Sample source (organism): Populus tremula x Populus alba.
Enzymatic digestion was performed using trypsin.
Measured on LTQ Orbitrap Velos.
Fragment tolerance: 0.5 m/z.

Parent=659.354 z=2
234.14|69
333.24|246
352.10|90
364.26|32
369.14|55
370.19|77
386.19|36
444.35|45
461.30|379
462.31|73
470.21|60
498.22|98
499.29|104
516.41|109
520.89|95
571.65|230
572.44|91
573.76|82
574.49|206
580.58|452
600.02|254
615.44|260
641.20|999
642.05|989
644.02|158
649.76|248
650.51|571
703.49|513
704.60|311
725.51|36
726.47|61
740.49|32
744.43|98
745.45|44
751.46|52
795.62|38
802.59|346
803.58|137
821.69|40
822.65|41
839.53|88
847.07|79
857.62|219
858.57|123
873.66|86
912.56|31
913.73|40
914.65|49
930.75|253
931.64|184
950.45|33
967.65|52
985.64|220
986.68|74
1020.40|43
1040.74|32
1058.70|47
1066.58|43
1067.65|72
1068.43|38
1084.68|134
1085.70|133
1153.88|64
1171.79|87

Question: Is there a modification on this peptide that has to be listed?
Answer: The answer is no.

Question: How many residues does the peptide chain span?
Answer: A total of 12 residues.

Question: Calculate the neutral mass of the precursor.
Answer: Neutral mass = 2 × (m/z − 1.00728) = 1316.693 Da.

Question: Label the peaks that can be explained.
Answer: y2 = 234.14 | y3 = 333.24 | b4-H2O = 370.19 | y4-NH3 = 444.35 | y4 = 461.30 | y4+i = 462.31 | b5-H2O = 498.22 | b5-NH3 = 499.29 | b5 = 516.41 | y9-H2O²⁺ = 520.89 | y10-H2O²⁺ = 571.65 | y5 = 574.49 | y10²⁺ = 580.58 | b6 = 615.44 | parent-H2O²⁺ = 650.51 | y6 = 703.49 | b7-H2O = 726.47 | b7 = 744.43 | b7+i = 745.45 | y7 = 802.59 | y7+i = 803.58 | b8-H2O = 839.53 | b8 = 857.62 | b8+i = 858.57 | y8-H2O = 912.56 | y8 = 930.75 | y8+i = 931.64 | b9-H2O = 967.65 | b9 = 985.64 | b9+i = 986.68 | y9-H2O = 1040.74 | y9 = 1058.70 | b10-H2O = 1066.58 | b10-NH3 = 1067.65 | b10 = 1084.68 | b11 = 1171.79

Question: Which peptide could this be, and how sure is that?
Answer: GTTQQVEIQVSK (99%)

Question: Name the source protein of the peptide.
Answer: aspartate--tRNA ligase (POPTR_006G085400, B9HBL6, Populus trichocarpa), residues 169 to 180; it is shared, with other genes numbering 2.

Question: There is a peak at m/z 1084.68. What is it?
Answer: m/z 1084.68 = b10; the first 10 residues (GTTQQVEIQV), charge 1+.

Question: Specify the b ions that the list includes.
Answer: b5, b6, b7, b8, b9, b10 and b11.

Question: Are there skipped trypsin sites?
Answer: No.